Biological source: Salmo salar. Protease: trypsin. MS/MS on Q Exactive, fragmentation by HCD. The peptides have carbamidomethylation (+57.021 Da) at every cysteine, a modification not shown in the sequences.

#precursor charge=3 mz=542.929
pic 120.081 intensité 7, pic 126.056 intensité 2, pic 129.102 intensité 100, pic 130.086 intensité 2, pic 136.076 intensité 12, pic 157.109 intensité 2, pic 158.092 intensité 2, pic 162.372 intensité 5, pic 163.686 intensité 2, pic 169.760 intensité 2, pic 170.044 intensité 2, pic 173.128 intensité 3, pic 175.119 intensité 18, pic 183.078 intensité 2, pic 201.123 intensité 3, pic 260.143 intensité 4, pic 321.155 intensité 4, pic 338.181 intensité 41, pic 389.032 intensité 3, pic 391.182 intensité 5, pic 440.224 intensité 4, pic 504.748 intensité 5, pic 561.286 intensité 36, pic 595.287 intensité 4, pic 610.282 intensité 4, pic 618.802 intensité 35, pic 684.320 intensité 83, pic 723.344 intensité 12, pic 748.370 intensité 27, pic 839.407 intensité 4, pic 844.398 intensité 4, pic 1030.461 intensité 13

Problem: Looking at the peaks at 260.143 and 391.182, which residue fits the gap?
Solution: The separation is 131.039, consistent with methionine (M) at residue mass 131.040.

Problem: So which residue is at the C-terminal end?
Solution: Arginine, i.e. R.

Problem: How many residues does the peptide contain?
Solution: 13 amino acid residues.

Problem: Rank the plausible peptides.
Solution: MKMDIERQAGEYR (prob. 99%)

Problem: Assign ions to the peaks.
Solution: 684.320 [y11++], 338.181 [y2], 561.286 [y9++], 618.802 [y10++], 748.370 [y12++], 175.119 [y1], 723.344 [y6], 136.076 [imm. Y], 391.182 [b3], 504.748 [y8++], 595.287 [y5], 440.224 [y7++], 610.282 [y10-NH3++], 260.143 [b2], 321.155 [y2-NH3], 158.092 [y1-NH3], 157.109 [y1-H2O]

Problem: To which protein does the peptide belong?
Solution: Keratin, type I cytoskeletal 13 (LOC106587847, A0A1S3PWC1), residues 350 to 362.

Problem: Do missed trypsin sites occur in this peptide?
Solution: The missed-cleavage count is 2, with no cut after K2 and R7.

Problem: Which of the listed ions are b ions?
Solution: b2 and b3.